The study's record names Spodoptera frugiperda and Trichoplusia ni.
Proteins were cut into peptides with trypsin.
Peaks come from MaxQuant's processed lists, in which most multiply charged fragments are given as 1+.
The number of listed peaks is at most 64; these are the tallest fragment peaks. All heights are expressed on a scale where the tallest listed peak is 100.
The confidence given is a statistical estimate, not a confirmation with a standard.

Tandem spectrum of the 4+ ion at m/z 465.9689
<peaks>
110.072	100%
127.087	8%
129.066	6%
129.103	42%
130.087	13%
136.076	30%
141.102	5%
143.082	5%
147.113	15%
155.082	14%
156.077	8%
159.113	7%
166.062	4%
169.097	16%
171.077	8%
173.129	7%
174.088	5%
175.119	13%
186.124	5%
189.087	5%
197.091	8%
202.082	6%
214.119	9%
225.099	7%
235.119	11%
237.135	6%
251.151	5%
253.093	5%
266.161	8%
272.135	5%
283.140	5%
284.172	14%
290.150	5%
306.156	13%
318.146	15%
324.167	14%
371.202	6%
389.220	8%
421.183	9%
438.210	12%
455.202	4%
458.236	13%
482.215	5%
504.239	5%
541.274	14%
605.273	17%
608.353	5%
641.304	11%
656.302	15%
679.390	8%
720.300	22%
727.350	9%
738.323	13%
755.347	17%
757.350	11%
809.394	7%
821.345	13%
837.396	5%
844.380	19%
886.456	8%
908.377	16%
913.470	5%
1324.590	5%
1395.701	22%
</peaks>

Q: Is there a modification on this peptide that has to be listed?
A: Yes. Mods: oxidation on M13.

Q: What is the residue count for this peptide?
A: 17 residues.

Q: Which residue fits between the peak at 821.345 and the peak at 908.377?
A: A residue mass of 87.032, that of serine (S), matches the observed gap of 87.032.

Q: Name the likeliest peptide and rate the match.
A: VNSVHPGYVSTDM(ox)SSHK (near certain)

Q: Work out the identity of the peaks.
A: 110.072: imm(H); 129.103: y1-H2O; 130.087: y1-NH3; 136.076: imm(Y); 147.113: y1; 186.124: a2; 197.091: b2-NH3; 214.119: b2; 266.161: y2-H2O; 283.140: b3-H2O; 284.172: y2; 306.156: SVH-H2O internal; 318.146: PGY internal; 324.167: SVH internal; 371.202: y3; 438.210: NSVH internal; 455.202: HPGY internal; 458.236: y4; 541.274: y5-CH4SO; 605.273: y5; 656.302: y6-CH4SO; 720.300: y6; 757.350: y7-CH4SO; 821.345: y7; 837.396: b8-NH3; 844.380: y8-CH4SO; 908.377: y8; 1324.590: y12